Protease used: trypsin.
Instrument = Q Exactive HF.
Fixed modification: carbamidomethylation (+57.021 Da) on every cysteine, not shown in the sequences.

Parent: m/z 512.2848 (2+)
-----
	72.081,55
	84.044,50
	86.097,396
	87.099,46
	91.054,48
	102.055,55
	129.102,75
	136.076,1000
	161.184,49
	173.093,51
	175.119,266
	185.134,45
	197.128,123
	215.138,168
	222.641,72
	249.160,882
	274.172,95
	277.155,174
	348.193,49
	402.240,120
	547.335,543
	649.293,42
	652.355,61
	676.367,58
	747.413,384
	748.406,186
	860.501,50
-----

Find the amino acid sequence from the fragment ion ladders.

The 2+ precursor ion, m/z 512.2848, has neutral mass 1022.555 Da.

y-ion series, C-terminus onward, starting at 19.018 (water plus a proton):
y1 175.119: +156.101 = R
y 547.335: +372.216 = a stretch of undetermined residues
y 747.413: +200.078 = possibly A + E
y 860.501: +113.088 = L/I
What remains between the final y ion and the whole peptide (MH+)? 163.06 = Y

b series, read from the N-terminus, beginning at a proton (1.007):
b2 277.155: +276.148 = possibly L/I + Y
b3 348.193: +71.038 = A

b 348.193 plus y 547.335 differs from the neutral mass plus two protons by 129.04 = E

Result: YLAE{372.216}R, incomplete where a mass is shown. L = Leu or Ile.

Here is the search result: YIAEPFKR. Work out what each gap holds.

372.216: PFK, 372.216 by calculation
The peptide's calculated mass is 1022.555 Da.

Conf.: 99%
Fragment assignments:
immonium E-H2O: 84.044
immonium L/I: 86.097
immonium L/I M+1: 87.099
immonium E: 102.055
immonium Y: 136.076
y1: 175.119
a2: 249.160
y4++: 274.172
b2: 277.155
b3: 348.193
y4: 547.335
y6: 747.413
y7: 860.501